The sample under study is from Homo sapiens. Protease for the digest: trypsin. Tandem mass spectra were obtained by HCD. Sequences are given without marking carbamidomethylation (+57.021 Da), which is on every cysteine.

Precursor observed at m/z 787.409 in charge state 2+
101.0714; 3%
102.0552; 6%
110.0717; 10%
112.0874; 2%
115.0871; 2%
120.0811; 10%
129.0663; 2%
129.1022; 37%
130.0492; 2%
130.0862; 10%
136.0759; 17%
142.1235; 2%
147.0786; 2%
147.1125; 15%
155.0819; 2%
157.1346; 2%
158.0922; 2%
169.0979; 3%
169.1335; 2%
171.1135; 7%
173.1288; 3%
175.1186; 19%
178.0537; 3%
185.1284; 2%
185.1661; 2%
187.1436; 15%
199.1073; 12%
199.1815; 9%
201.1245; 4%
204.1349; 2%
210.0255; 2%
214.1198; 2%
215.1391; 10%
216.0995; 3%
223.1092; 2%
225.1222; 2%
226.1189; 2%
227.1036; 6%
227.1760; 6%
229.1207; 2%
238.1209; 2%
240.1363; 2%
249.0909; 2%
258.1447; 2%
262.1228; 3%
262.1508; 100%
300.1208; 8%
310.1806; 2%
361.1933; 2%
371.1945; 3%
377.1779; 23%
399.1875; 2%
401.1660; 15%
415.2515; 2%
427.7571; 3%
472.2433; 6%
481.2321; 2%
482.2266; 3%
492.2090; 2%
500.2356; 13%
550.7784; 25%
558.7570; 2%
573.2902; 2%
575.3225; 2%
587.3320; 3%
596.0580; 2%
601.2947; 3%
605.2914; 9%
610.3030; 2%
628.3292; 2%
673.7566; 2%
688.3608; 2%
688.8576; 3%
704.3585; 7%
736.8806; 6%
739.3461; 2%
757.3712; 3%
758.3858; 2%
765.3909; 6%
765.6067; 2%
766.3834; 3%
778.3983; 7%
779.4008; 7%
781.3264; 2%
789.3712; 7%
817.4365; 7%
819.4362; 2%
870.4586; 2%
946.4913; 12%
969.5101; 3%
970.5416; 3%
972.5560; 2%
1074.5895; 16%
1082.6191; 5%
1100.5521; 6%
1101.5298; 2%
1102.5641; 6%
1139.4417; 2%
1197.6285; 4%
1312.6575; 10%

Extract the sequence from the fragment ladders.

With a charge of 2+, the precursor at m/z 787.409 amounts to 1572.803 Da as a neutral molecule.

y ions in order from the C-terminus, measured from water plus a proton (19.018):
y1 175.1186: +156.1008 = R
y2 262.1508: +87.0322 = S
y3 377.1779: +115.0271 = possibly D
y4 492.2090: +115.0311 = D
y5 605.2914: +113.0824 = L/I
y6 704.3585: +99.0671 = V
y7 817.4365: +113.0780 = L/I
y8 946.4913: +129.0548 = E
y9 1074.5895: +128.0982 = K
Delta mass, final y ion to intact peptide (MH+): 499.22 = an unread stretch

The b series goes from the N-terminus, and its starting value is a proton (1.007):
b2 199.1073: +198.1000 = possibly P + T
b4 401.1660: +202.0587 = possibly A + M, or D + S
b5 500.2356: +99.0696 = V
b6 628.3292: +128.0936 = K
b7 757.3712: +129.0420 = E
b8 870.4586: +113.0874 = L/I
b9 969.5101: +99.0515 = V
b11 1197.6285: +228.1184 = possibly D + L/I, or E + V
b12 1312.6575: +115.0290 = possibly D
The gap from the last b ion to the whole peptide (MH+, less water) is 243.14, which corresponds to possibly R + S

These singly charged ions give only part of the sequence: [gap 198.1000][gap 202.0587]VKELVLD[gap 115.0290]SR. Any L could be I.

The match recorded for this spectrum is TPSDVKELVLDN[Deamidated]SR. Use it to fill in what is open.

TP accounts for the 198.1000 gap (calc. 198.100).
SD accounts for the 202.0587 gap (calc. 202.059).
N[Deamidated] accounts for the 115.0290 gap (calc. 115.027).
Calculated mass 1572.800 Da; observed 1572.803 Da.

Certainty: very high
Fragment matches: imm E = 102.0552, imm R-NH3 = 112.0874, y1-NH3 = 158.0922, a2 = 171.1135, y1 = 175.1186, b2 = 199.1073, a3 = 258.1447, y2 = 262.1508, internal PSD = 300.1208, y3 = 377.1779, internal PSDV = 399.1875, b4 = 401.1660, a5 = 472.2433, b5-H2O = 482.2266, y4 = 492.2090, b5 = 500.2356, y10^2 = 587.3320, y5 = 605.2914, b6 = 628.3292, y12^2 = 688.3608, y12^2+i = 688.8576, y6 = 704.3585, y13^2 = 736.8806, b7 = 757.3712, p-H2O^2 = 778.3983, y7 = 817.4365, b8 = 870.4586, y8 = 946.4913, b9 = 969.5101, y9 = 1074.5895, b10 = 1082.6191, b11 = 1197.6285, b12 = 1312.6575